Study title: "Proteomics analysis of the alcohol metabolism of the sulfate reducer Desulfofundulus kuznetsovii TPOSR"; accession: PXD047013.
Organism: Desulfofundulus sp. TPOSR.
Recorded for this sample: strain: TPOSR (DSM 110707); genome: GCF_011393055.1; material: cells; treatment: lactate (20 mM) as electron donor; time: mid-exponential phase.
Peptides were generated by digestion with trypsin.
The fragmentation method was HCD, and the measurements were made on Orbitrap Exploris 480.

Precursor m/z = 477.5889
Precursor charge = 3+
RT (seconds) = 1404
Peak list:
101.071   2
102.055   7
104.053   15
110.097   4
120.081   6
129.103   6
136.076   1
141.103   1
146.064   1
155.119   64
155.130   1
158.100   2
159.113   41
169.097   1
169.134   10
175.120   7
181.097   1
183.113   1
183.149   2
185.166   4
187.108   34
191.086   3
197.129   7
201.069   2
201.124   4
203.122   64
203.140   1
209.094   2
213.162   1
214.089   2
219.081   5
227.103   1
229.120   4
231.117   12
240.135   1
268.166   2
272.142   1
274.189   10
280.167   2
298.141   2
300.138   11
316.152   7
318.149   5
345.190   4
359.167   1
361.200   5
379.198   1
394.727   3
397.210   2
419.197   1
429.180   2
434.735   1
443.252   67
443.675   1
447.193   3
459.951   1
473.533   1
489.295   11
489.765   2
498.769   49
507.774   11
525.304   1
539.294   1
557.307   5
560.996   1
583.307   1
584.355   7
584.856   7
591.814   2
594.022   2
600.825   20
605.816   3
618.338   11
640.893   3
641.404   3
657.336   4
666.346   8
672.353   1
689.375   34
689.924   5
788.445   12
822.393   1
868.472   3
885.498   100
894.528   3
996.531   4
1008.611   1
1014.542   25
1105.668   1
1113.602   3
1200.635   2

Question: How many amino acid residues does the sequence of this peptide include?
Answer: 12 amino acid residues.

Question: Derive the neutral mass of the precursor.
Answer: Applying (m/z − 1.00728) × 3 yields 1429.745 Da.

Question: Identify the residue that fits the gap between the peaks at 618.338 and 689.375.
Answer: Delta = 71.037; match: alanine (A) (residue mass 71.037).

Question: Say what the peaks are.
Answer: 102.055 -> imm. E, 104.053 -> imm. M, 159.113 -> internal SV-CO, 169.097 -> internal SV-H2O, 169.134 -> internal PV-CO, 175.120 -> y1+, 187.108 -> internal SV, 191.086 -> internal MS-CO, 197.129 -> internal PV, 201.069 -> internal MS-H2O, 201.124 -> internal VE-CO, 203.122 -> a2+, 209.094 -> internal EP-H2O, 219.081 -> internal MS, 227.103 -> internal EP, 229.120 -> internal VE, 231.117 -> b2+, 268.166 -> internal PVA, 298.141 -> internal SVE-H2O, 300.138 -> b3-H2O+, 316.152 -> internal SVE, 318.149 -> b3+, 345.190 -> y5++, 361.200 -> y2+, 394.727 -> y6++, 397.210 -> internal EPVA, 434.735 -> y7-NH3++, 443.252 -> y7++, 447.193 -> internal MSVE, 489.295 -> y3+, 498.769 -> y8-H2O++, 507.774 -> y8++, 525.304 -> internal PVAEK, 557.307 -> y9++, 591.814 -> y10-H2O++, 600.825 -> y10++, 618.338 -> y4+, 657.336 -> y11-H2O++, 666.346 -> y11++, 672.353 -> y5-NH3+, 689.375 -> y5+, 788.445 -> y6+, 868.472 -> y7-NH3+, 885.498 -> y7+, 996.531 -> y8-H2O+, 1014.542 -> y8+, 1113.602 -> y9+, 1200.635 -> y10+

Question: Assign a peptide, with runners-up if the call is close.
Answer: VMSVEPVAEKWR, 99%